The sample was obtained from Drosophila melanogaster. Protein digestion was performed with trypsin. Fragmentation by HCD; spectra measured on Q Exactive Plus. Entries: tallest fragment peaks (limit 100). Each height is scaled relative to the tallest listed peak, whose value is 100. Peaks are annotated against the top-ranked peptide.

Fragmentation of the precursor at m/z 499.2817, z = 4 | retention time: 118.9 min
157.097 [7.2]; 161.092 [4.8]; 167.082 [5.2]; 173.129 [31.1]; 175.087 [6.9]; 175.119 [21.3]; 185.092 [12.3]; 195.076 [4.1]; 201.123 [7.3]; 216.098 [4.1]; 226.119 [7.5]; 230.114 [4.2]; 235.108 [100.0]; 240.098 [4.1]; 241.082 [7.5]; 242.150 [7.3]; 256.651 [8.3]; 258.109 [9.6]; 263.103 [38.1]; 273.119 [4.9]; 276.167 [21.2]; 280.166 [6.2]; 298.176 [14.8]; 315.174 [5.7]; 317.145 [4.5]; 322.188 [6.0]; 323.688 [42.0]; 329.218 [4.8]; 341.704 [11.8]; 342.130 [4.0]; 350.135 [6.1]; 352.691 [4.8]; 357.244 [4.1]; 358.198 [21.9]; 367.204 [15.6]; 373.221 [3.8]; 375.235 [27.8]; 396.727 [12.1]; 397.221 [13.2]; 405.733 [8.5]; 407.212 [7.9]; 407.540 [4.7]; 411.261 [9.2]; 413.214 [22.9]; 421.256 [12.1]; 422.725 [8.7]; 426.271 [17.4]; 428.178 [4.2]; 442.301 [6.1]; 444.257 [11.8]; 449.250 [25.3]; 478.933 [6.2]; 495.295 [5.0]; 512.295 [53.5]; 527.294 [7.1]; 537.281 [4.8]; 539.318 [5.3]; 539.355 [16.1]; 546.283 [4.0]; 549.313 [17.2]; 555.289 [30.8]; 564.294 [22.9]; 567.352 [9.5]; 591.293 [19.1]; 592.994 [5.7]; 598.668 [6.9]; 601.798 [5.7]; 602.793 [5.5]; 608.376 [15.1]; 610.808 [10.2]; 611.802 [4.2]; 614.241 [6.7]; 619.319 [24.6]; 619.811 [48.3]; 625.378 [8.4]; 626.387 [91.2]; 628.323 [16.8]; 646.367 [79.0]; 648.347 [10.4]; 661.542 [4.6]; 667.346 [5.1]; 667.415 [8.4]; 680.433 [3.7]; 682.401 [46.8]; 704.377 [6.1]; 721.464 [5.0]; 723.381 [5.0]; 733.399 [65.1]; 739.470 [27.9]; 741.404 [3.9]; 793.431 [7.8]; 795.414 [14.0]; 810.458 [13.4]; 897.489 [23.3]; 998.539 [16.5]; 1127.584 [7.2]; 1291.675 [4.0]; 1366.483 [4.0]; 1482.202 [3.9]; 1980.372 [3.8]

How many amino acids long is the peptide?
18 residues.

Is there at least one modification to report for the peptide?
No reportable modification.

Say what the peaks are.
175.119 -> y1 +R | 276.167 -> y2 +T | 375.235 -> y3 +V | 512.295 -> y4 +H | 256.651 -> y4^2 | 625.378 -> y5 +L | 682.401 -> y6 +G | 341.704 -> y6^2 | 810.458 -> y7 +Q | 405.733 -> y7^2 | 897.489 -> y8 +S | 449.250 -> y8^2 | 998.539 -> y9 +T | 1127.584 -> y10 +E | 564.294 -> y10^2 | 628.323 -> y11^2 +Q | 741.404 -> y13^2 +LL | 598.668 -> y16^3 +KPS | 201.123 -> b2 +SL | 329.218 -> b3 +K | 426.271 -> b4 +P | 626.387 -> b6 +SL | 739.470 -> b7 +L | 549.313 -> b10^2 +QET | 793.431 -> y7-NH3 | 396.727 -> y7-H2O^2 | 397.221 -> y7-NH3^2 | 555.289 -> y10-H2O^2 | 619.319 -> y11-H2O^2 | 619.811 -> y11-NH3^2 | 495.295 -> b5-H2O | 608.376 -> b6-H2O | 721.464 -> b7-H2O | 648.347 -> b12-NH3^2 | 733.399 -> b14-NH3^2 | 173.129 -> a2 | 157.097 -> internal PS-CO | 167.082 -> internal PS-H2O | 185.092 -> internal PS | 216.098 -> internal SQ | 230.114 -> internal QE-CO | 240.098 -> internal QE-H2O | 242.150 -> internal LQ | 258.109 -> internal QE | 273.119 -> internal SQG | 280.166 -> internal PSL-H2O | 298.176 -> internal PSL | 317.145 -> internal TSQ | 411.261 -> internal PSLL | 539.318 -> internal PSLLQ

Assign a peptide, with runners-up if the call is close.
SLKPSLLQETSQGLHVTR (confident, 99%)
Probable second peptide in the scan: RVAYSAFLM[Oxidation]ATPR (3+, m/z 500.27): 373.221 -> y3 | 444.257 -> y4 | 591.293 -> y5 | 704.377 -> y6 | 795.414 -> b7